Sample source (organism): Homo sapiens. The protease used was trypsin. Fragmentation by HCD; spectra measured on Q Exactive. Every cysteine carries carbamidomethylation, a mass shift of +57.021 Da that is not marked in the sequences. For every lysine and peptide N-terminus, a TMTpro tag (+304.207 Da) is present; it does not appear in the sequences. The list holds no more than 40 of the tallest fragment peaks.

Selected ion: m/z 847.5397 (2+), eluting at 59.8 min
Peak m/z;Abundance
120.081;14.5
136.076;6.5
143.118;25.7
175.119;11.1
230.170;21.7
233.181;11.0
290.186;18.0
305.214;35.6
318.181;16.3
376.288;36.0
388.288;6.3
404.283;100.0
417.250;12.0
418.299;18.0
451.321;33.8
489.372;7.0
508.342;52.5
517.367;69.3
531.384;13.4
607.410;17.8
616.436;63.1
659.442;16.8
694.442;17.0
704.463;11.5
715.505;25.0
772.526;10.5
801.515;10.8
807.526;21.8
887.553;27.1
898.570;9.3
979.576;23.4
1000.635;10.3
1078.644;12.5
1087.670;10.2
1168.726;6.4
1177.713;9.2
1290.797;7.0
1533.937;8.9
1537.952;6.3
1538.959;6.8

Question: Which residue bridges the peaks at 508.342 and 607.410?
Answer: A difference of 99.068 is observed; it matches valine (V), residue mass 99.068.

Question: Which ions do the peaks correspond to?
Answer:
| m/z | ion |
|---|---|
| 305.214 | tag ion |
| 376.288 | a1 |
| 404.283 | b1 |
| 451.321 | y1 |
| 489.372 | a2 |
| 508.342 | y2 |
| 517.367 | b2 |
| 607.410 | y3 |
| 616.436 | b3 |
| 694.442 | y4 |
| 715.505 | b4 |
| 772.526 | b5 |
| 807.526 | y5 |
| 887.553 | b6 |
| 979.576 | y7 |
| 1000.635 | b7 |
| 1078.644 | y8 |
| 1087.670 | b8 |
| 1168.726 | b9-H2O |
| 1177.713 | y9 |
| 1290.797 | y10 |

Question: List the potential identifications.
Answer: VIVVGDLSVGK - high, 99%

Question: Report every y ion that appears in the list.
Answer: y1, y2, y3, y4, y5, y7, y8, y9 and y10.

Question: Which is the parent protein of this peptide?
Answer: Ras-related protein Rab-34 (RAB34, Q9BZG1), residues 55 to 65.

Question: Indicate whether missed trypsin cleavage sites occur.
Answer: No missed sites.